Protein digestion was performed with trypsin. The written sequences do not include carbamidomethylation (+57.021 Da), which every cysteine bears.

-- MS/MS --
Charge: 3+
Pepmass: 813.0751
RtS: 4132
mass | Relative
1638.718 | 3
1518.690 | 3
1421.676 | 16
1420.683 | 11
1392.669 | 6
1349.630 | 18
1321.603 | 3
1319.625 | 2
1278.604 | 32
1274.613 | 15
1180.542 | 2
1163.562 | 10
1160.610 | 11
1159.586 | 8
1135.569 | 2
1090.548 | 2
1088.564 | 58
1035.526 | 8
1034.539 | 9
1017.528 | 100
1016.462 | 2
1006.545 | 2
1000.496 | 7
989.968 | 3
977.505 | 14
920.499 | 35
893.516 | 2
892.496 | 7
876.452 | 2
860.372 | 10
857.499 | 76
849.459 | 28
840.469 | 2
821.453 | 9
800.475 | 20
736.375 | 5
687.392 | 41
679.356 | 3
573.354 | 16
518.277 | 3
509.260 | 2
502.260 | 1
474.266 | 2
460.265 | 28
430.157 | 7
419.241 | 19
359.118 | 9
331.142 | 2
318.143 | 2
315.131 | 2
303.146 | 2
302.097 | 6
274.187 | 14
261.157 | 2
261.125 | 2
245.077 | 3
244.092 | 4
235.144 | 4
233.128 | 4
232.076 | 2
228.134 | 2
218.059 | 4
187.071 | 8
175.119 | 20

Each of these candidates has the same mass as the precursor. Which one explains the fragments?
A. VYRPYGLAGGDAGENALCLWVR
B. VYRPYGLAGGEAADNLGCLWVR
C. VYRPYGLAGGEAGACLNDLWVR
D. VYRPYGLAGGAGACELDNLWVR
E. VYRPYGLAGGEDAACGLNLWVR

Selected: E, VYRPYGLAGGEDAACGLNLWVR. b and y ions matched in the spectrum: 12 for A, 16 for B, 13 for C, 12 for D and 23 for E.

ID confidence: 0.99
Fragment assignments:
175.119,y1
187.071,internal-GE
218.059,internal-CG
228.134,internal-LN
232.076,internal-AC
233.128,internal-PY-CO
235.144,a2
244.092,internal-GGE
245.077,internal-ED
261.125,internal-PY
274.187,y2
302.097,internal-GED
315.131,internal-AGGE
318.143,internal-PYG
331.142,internal-CGL
359.118,internal-GGED
419.241,b3
460.265,y3
509.260,y8^2+
573.354,y4
679.356,b5
687.392,y5
736.375,b6
800.475,y6
840.469,y7-NH3
849.459,b7
857.499,y7
892.496,a8
920.499,b8
977.505,b9
1000.496,y8-NH3
1006.545,a10
1017.528,y8
1034.539,b10
1088.564,y9
1159.586,y10
1163.562,b11
1274.613,y11
1278.604,b12
1349.630,b13
1420.683,b14
1421.676,b14 13C